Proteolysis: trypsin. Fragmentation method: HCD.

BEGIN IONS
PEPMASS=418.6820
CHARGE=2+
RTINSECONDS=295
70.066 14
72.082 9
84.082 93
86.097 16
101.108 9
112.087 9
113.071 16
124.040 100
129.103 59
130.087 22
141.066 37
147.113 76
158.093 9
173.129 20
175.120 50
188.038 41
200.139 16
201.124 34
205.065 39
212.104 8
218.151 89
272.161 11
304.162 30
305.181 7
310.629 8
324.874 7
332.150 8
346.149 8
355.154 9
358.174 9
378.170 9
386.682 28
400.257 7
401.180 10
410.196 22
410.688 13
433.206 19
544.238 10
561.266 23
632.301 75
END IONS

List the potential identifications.
GM[Oxidation]AQEER
Confidence in the match: confident, 99%
Next best: none close

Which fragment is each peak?
112.087 [immonium R-NH3]; 141.066 [b2-CH4SO]; 158.093 [y1-NH3]; 175.120 [y1]; 205.065 [b2]; 212.104 [b3-CH4SO]; 304.162 [y2]; 386.682 [p-CH4SO 2+]; 433.206 [y3]; 544.238 [y4-NH3]; 561.266 [y4]; 632.301 [y5]

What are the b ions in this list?
b2.

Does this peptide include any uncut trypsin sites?
Zero.